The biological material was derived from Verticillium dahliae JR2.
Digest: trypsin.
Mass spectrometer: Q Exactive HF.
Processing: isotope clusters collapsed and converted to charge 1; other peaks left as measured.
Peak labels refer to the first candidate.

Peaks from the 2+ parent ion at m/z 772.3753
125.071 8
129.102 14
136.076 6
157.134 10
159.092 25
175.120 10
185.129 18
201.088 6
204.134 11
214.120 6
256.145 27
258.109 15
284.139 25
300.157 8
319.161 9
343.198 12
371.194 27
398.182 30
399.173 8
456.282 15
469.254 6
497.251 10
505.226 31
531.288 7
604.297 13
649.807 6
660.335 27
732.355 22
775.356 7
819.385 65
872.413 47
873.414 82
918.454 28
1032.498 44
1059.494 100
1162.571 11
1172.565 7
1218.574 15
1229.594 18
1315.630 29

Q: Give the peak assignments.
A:
- 129.102: y1-H2O
- 159.092: immonium W
- 204.134: y2
- 319.161: y3
- 398.182: internal PWN
- 497.251: internal PWNV
- 505.226: y5
- 604.297: y6
- 649.807: y13-NH3²⁺
- 732.355: y8
- 819.385: y9
- 918.454: y10
- 1032.498: y11
- 1218.574: y12
- 1315.630: y13

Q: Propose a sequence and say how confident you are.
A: IDPWNVSGAVGEDGK
Estimated confidence: 99%

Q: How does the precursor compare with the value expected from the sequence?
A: Referenced to the computed m/z of 772.3730, the error is +3.0 ppm.

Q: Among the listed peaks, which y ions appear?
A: y2, y3, y5, y6, y8, y9, y10, y11, y12 and y13.

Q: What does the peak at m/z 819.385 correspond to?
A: The annotation at m/z 819.385 is y9, which stands for the last 9 residues (SGAVGEDGK), charge 1+.

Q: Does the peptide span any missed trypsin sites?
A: None present.